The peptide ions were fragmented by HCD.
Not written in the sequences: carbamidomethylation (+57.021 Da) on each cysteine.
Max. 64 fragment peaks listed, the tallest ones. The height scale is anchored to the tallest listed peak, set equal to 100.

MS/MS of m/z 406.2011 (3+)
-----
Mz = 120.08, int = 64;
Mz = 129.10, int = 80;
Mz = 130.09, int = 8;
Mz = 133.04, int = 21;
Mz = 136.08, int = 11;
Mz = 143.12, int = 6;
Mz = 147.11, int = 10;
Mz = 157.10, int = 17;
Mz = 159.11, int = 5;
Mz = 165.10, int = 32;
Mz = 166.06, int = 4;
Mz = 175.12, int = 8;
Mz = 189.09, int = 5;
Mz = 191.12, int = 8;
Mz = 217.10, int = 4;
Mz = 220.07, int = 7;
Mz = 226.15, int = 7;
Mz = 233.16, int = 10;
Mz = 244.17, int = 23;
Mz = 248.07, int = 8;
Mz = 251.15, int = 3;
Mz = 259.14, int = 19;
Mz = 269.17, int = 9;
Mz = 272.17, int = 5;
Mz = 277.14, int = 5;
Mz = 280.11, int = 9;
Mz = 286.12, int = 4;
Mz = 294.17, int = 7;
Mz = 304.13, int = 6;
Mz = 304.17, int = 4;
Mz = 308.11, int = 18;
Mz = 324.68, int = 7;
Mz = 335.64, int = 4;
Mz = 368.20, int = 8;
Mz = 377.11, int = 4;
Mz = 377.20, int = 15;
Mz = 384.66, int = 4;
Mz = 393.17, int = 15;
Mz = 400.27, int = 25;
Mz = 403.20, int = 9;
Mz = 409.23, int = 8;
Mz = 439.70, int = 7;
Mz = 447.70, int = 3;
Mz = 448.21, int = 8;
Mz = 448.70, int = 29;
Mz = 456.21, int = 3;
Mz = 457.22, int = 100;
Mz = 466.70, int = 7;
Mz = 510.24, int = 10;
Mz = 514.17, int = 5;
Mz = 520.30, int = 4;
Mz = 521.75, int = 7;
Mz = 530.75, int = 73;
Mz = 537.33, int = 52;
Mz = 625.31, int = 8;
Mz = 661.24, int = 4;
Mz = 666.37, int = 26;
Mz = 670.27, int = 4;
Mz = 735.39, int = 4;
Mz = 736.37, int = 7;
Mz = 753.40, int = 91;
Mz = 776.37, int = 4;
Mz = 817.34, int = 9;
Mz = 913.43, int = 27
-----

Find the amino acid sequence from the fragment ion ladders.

With m/z 406.2011 and charge 3+, the precursor has a neutral mass of 1215.581 Da.

y ladder as read from the C-terminus, with water plus a proton (19.018) as the base:
y1 147.11: +128.09 = K
y2 244.17: +97.06 = P
y3 400.27: +156.10 = R
y4 537.33: +137.06 = H
y5 666.37: +129.04 = E
y6 753.40: +87.03 = S
y7 913.43: +160.03 = C(+57.02)
Delta (MH+ - last y): 303.16 = a gap, perhaps F + R

b series, N-terminal end first, starting from the mass of a proton (1.007):
b 157.10: +156.09 = a gap, perhaps R, or G + V
b 304.17: +147.07 = F
b 817.34: +513.17 = residues left unassigned
Last b ion to MH+ minus water: 381.24 = residues left unassigned

Reading, N- to C-terminus: [156.09 Da]FCSEHRPK (unresolved stretches are given as masses).

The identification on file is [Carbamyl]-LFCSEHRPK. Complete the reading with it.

Gap 156.09 -> [Carbamyl]-L (156.090)
Its calculated mass is 1215.582 Da, and the precursor gives 1215.581.

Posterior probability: 99%
Annotated peaks: 457.22 -> y7++; 753.40 -> y6; 129.10 -> a1; 530.75 -> y8++; 120.08 -> Imm-F; 537.33 -> y4; 448.70 -> y7-NH3++; 913.43 -> y7; 666.37 -> y5; 400.27 -> y3; 244.17 -> y2; 133.04 -> Imm-C(cam); 308.11 -> internal-FC; 157.10 -> b1; 377.20 -> y6++; 147.11 -> y1; 510.24 -> internal-SEHR; 280.11 -> internal-FC-CO; 269.17 -> y4++; 817.34 -> b6; 130.09 -> y1-NH3; 368.20 -> y6-H2O++; 448.21 -> y7-H2O++; 248.07 -> internal-CS; 294.17 -> internal-HR; 220.07 -> internal-CS-CO; 521.75 -> y8-H2O++; 736.37 -> y6-NH3; 226.15 -> y2-H2O; 324.68 -> y5-H2O++; 514.17 -> internal-CSEH; 735.39 -> y6-H2O; 377.11 -> internal-CSE; 304.17 -> b2; 520.30 -> y4-NH3